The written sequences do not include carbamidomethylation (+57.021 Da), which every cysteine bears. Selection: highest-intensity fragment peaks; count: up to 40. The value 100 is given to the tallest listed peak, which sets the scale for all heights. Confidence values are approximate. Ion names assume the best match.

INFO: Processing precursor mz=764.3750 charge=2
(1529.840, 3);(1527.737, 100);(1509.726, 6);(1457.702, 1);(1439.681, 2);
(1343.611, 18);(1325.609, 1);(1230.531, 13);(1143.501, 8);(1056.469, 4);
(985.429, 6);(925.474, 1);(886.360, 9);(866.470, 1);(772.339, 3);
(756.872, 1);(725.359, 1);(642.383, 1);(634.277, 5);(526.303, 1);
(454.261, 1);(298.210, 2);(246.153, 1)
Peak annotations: y2+ (246.153) | b3+ (298.210) | b5-H2O+ (454.261) | y6+ (634.277) | b7+ (642.383) | y8+ (886.360) | y9+ (985.429) | y10+ (1056.469) | y11+ (1143.501) | y12+ (1230.531) | y13-H2O+ (1325.609) | y13+ (1343.611) | y14-NH3+ (1439.681) | prec+ (1527.737)
Match: ALLSSAVDHGSDEAR [99%]
Mods: none
Elemental formula: C62H102N20O25
Theoretical neutral mass: 1526.7325 Da
Error: +1.9 ppm
Explained intensity: 90%
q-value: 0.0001
Protein: T-complex protein 1 subunit beta (Cct2, P80314)
Location: 140-154
Observed mass: 1526.735 Da
Specificity: one end was not made by the enzyme
Residues the ladder does not order: A1-L2, D8-H9, G10-E13, A14-R15

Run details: Sample source (organism): Mus musculus. Sample conditions: treatment: proximity-dependent biotinylation of Lima1 interactors; extract: anti-biotin antibody enrichment of biotinylated peptides. The peptides result from digestion with trypsin. The instrument used was timsTOF Pro. These are deconvoluted peaks, so an ion of higher charge, the precursor included, can appear at its 1+ m/z.